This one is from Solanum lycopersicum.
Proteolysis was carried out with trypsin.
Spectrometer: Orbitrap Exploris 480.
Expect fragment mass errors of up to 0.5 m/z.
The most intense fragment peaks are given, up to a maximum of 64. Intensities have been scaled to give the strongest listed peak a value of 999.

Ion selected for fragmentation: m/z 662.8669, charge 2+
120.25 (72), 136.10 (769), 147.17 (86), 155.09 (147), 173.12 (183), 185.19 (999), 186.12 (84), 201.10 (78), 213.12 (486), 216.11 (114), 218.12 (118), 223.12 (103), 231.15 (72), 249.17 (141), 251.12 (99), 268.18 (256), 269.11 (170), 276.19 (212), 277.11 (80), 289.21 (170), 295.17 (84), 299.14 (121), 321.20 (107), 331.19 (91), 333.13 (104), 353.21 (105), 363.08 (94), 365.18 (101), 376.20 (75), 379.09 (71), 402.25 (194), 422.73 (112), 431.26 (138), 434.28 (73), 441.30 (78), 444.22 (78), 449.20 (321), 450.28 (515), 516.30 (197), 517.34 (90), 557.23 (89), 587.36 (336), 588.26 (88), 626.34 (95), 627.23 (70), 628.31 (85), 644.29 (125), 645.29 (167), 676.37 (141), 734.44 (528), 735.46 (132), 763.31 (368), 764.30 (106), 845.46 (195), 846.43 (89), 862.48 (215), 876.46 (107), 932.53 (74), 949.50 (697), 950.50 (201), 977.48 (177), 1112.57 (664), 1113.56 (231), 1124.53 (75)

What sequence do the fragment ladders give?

For the precursor at m/z 662.8669 in charge state 2+, the neutral mass is 1323.719 Da.

The y series goes from the C-terminus, and its starting value is water plus a proton (19.018):
y1 147.17: +128.15 = K/Q
y2 218.12: +70.95 = A
y3 289.21: +71.09 = A
y4 402.25: +113.04 = L/I
y5 516.30: +114.05 = N
y6 587.36: +71.06 = A
y7 734.44: +147.08 = F
y8 862.48: +128.04 = K/Q
y9 949.50: +87.02 = S
y10 1112.57: +163.07 = Y
Last y ion to MH+: 212.16 = a gap that could be D + P, or L/I + V

b-ion series, N-terminus onward, starting at 1.007 (a proton):
b2 213.12: +212.11 = a gap that could be D + P, or L/I + V
b3 376.20: +163.08 = Y

Result: <gap 212.11>YS(K/Q)FANLAA(K/Q), incomplete where a mass is shown. Any L could be I.

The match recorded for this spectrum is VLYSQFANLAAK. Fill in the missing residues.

- VL: calculated 212.152, observed 212.11
Peptide mass: 1323.719 Da (calculated).

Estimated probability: 0.99
Fragment matches: y(1) 147.17, y(2) 218.12, y(3) 289.21, y(4) 402.25, y(5) 516.30, y(6) 587.36, y(7) 734.44, y(8) 862.48, y(9) 949.50, y(10) 1112.57, b(2) 213.12, b(3) 376.20, y(2)-17 201.10, y(8)-17 845.46, y(9)-17 932.53, a(2) 185.19, immonium F 120.25, immonium Y 136.10, y(5) M+1 517.34, y(6) M+1 588.26, y(7) M+1 735.46, y(8)-17 M+1 846.43, y(9) M+1 950.50, y(10) M+1 1113.56